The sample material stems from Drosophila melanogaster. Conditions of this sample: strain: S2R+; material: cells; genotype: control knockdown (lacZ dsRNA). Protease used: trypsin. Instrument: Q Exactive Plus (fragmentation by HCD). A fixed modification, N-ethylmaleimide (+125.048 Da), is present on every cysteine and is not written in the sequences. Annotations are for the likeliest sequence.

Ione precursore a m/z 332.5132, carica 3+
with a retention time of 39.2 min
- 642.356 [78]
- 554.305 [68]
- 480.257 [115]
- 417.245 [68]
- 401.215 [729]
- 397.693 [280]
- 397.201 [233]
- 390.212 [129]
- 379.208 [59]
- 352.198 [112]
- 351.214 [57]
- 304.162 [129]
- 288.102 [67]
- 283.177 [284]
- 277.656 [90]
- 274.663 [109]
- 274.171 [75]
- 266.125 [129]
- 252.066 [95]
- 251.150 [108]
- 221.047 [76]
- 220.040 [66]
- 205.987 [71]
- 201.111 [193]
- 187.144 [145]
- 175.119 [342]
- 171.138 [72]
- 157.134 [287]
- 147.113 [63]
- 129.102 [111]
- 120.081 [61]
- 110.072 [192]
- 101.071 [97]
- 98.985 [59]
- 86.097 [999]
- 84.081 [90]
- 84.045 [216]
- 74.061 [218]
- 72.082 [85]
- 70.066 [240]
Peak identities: [(175.119, "y1"), (304.162, "y2"), (417.245, "y3"), (554.305, "y4"), (277.656, "y4^2"), (397.201, "y6-18^2"), (397.693, "y6-17^2"), (157.134, "a2"), (251.150, "int(HL)"), (84.045, "Imm-E-18"), (86.097, "Imm-L/I"), (101.071, "Imm-Q"), (110.072, "Imm-H")]
Proposed sequence: ALQEHLER, probability 0.99
Modified residues: none
Calculated monoisotopic mass: 994.5196 Da
Cleavages seen: 4 of 7
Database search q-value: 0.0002
Observed mass: 994.518 Da
Probable second peptide in the scan: TLHQIPER (3+, m/z 331.85): b3 352.198, y3 401.215, b4 480.257, y5 642.356